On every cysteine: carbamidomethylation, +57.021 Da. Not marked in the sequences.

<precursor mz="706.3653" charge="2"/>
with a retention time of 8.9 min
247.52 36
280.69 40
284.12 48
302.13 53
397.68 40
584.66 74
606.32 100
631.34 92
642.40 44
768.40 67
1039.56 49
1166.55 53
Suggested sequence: AETAAK(lac)HGEAQVK
Confidence in the match: highly likely
Next best: none in contention
Bonds covered: 6 of 12 | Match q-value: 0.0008 | Observed mass: 1410.716 Da | Stretches of unproven order: A1-E2, A5-K6, G8-Q11, V12-K13
Annotated peaks:
- b3-H2O, 284.12
- b3, 302.13
- y11^2, 606.32
- y6, 631.34
- y7, 768.40
- y9, 1039.56
- b11, 1166.55

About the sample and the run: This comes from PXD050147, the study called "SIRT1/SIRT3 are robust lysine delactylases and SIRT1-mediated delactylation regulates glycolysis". This sample is of Homo sapiens origin. Recorded for this sample: strain: HepG2; material: cells; health: hepatoblastoma; genotype: wild type; extract: lysine lactylation peptide enrichment (pan anti-Kla). Enzyme used for proteolysis: trypsin. The instrument was Q Exactive HF, and the fragmentation method was HCD.